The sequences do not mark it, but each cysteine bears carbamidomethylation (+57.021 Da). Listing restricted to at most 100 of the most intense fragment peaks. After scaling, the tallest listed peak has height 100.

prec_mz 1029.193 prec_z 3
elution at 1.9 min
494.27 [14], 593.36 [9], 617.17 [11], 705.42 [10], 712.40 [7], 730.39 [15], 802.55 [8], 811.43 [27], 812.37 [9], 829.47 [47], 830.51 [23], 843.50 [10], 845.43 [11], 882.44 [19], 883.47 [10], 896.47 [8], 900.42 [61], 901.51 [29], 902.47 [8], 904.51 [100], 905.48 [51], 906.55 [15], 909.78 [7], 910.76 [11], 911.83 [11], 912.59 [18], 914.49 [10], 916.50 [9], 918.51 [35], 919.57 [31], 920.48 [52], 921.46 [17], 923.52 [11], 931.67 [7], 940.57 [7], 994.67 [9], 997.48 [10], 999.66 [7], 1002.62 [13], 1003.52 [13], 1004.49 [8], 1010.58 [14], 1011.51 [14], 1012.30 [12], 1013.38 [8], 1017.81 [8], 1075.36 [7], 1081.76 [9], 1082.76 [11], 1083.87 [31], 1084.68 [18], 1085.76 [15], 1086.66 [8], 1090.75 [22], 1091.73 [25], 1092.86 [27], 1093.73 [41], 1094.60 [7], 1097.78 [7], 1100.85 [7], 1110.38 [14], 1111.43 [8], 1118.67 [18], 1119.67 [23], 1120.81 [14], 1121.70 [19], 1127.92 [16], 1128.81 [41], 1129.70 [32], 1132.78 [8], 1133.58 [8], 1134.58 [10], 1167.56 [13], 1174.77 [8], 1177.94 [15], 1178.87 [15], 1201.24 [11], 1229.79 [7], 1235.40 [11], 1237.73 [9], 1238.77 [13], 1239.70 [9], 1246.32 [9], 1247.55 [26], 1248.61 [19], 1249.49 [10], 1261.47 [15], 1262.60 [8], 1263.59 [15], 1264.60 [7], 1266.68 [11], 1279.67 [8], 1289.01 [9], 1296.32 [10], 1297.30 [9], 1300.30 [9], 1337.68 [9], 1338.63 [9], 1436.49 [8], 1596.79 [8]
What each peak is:
494.27: y4
593.36: y5
617.17: b6
712.40: b7-H2O
730.39: b7
811.43: b8-H2O
812.37: b8-H2O iso1
829.47: b8
830.51: b8 iso1
882.44: b9-H2O
883.47: b9-H2O iso1
900.42: b9
901.51: b9 iso1
916.50: y16^2
920.48: y8
921.46: y8 iso1
997.48: b10
1083.87: b21^2
1093.73: y20^2
1128.81: y21^2
1134.58: y10
1235.40: y23^2
1263.59: y11
1264.60: y11 iso1
Top hit: DTGTIEIVAPLSGEIVNIEDVP[+15.9949]DVVFAEK
P(correct): 0.25
Close rivals: none of these (0.75)

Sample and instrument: The protease used was trypsin. Recorded on LTQ Orbitrap Velos. Expect fragment mass errors of up to 0.5 m/z.